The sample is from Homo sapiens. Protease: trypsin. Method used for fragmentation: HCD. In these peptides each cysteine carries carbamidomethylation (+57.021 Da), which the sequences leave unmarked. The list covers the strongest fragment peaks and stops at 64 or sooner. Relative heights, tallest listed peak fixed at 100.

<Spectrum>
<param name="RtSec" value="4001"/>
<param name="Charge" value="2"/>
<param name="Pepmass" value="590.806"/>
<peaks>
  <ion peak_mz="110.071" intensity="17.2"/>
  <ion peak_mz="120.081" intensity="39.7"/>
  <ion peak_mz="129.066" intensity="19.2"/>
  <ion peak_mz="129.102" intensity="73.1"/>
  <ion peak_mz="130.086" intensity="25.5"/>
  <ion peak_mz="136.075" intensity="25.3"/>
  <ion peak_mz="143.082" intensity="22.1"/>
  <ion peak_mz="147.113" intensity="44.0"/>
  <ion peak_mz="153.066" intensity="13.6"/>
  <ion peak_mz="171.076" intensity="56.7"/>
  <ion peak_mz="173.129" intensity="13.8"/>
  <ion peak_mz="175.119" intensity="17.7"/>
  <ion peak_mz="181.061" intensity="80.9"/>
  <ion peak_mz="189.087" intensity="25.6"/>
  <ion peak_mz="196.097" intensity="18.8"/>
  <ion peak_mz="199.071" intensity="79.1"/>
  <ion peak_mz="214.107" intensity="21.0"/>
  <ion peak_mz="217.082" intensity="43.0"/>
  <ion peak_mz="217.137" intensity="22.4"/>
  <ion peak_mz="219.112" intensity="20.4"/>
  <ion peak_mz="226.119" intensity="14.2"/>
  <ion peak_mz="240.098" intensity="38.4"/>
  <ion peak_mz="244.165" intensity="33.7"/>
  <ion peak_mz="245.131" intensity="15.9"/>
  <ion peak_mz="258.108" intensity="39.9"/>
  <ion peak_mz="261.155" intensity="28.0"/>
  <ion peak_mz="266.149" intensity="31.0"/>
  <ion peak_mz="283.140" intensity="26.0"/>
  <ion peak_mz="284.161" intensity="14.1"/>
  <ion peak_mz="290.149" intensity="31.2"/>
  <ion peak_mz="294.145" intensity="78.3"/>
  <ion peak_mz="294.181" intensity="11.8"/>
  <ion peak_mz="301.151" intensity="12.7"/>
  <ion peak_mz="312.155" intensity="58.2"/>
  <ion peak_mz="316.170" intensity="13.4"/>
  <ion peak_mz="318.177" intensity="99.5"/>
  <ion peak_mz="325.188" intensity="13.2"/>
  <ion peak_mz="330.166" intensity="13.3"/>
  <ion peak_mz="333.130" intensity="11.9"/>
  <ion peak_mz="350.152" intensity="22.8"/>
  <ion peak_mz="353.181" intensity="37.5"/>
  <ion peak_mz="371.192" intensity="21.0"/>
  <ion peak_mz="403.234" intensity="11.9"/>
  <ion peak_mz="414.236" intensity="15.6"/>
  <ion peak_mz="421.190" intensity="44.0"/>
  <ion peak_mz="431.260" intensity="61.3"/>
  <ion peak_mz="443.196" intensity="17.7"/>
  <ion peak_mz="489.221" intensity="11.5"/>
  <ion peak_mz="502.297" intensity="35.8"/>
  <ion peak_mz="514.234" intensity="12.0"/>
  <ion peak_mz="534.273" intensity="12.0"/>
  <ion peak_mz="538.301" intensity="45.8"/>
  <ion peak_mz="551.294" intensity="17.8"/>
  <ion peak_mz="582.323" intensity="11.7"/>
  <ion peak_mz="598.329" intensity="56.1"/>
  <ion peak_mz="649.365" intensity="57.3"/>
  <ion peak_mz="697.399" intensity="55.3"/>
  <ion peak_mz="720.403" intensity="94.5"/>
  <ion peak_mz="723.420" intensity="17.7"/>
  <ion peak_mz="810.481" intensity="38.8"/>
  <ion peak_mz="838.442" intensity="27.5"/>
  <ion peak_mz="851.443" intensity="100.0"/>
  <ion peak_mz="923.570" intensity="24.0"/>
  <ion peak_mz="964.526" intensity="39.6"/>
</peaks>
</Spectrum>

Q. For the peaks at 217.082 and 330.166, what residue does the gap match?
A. Spacing 113.084 -> leucine or isoleucine (L/I), residue mass 113.084.

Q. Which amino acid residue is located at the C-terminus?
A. Lysine [K].

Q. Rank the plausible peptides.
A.
- [Acetyl]-SSIMAFAIGNK - 99%

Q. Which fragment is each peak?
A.
  147.113 y1
  261.155 y2
  318.177 y3
  431.260 y4
  502.297 y5
  649.365 y6
  325.188 y6++
  720.403 y7
  851.443 y8
  964.526 y9
  217.082 b2
  330.166 b3
  129.102 y1-H2O
  130.086 y1-NH3
  301.151 y3-NH3
  414.236 y4-NH3
  199.071 b2-H2O
  312.155 b3-H2O
  443.196 b4-H2O
  514.234 b5-H2O
  189.087 a2
  217.137 int. IM-CO
  219.112 int. AF
  245.131 int. IM
  290.149 int. AFA
  316.170 int. IMA
  350.152 int. MAF
  403.234 int. AFAI
  421.190 int. MAFA
  120.081 imm(F)
Probable second peptide in the scan: EQLLVGGSHLK/2 at m/z 590.84, with b2 258.108, b3 371.192, y6 598.329, y7 697.399, y8 810.481, y9 923.570